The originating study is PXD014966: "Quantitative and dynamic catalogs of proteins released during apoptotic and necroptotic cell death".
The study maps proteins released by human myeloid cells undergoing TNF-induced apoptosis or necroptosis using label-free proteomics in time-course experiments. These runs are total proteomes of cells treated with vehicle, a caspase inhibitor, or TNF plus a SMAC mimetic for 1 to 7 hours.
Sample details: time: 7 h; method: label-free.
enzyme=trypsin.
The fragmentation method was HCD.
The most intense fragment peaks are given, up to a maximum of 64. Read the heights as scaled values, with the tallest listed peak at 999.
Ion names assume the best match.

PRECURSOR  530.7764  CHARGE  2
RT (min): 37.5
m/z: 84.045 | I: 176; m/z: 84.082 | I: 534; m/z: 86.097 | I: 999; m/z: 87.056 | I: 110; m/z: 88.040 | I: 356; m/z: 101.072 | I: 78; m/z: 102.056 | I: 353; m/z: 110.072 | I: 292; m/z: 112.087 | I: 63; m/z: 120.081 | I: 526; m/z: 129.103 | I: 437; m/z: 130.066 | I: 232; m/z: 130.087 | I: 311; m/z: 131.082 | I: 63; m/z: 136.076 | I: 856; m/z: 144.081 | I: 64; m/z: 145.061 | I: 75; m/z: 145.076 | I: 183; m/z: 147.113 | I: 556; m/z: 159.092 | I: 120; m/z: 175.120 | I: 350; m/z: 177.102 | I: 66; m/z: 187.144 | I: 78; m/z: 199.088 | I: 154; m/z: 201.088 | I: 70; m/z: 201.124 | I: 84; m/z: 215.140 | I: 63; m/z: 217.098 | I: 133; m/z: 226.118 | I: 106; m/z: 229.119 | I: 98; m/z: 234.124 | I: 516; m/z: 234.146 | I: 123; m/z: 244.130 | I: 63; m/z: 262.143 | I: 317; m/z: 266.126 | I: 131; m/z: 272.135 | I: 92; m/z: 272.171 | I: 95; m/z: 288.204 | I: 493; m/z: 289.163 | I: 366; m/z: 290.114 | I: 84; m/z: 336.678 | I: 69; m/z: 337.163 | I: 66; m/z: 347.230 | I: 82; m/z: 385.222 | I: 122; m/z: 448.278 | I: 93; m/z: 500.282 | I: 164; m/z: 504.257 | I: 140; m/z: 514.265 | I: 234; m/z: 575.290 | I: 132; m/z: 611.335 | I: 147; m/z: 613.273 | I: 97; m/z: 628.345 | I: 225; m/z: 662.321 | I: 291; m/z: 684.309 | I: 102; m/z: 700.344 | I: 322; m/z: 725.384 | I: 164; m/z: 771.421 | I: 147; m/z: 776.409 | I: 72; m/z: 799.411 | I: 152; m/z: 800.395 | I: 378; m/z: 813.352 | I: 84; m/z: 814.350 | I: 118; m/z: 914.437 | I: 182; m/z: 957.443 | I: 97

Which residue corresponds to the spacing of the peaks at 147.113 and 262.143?
The residue mass of aspartate (D) is 115.027, which matches the gap of 115.030.

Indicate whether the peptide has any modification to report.
No modifications to list.

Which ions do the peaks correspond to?
84.045 (imm E-H2O) | 84.082 (imm K-NH3) | 86.097 (imm L/I) | 88.040 (imm D) | 102.056 (imm E) | 112.087 (imm R-NH3) | 129.103 (y1-H2O) | 130.087 (y1-NH3) | 147.113 (y1) | 159.092 (imm W) | 244.130 (y2-H2O) | 262.143 (y2) | 385.222 (b3) | 514.265 (b4) | 700.344 (b5) | 771.421 (a6) | 799.411 (b6) | 914.437 (b7)

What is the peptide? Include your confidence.
RLDEWVDK
Conf.: very high, 99%
Another precursor seems to contribute: HQAFEAELSANQSR, charge 3, m/z 529.92; its peaks: 175.120 (y1) | 266.126 (b2) | 337.163 (b3) | 504.257 (y4) | 575.290 (y5) | 613.273 (b5) | 662.321 (y6) | 684.309 (b6) | 813.352 (b7)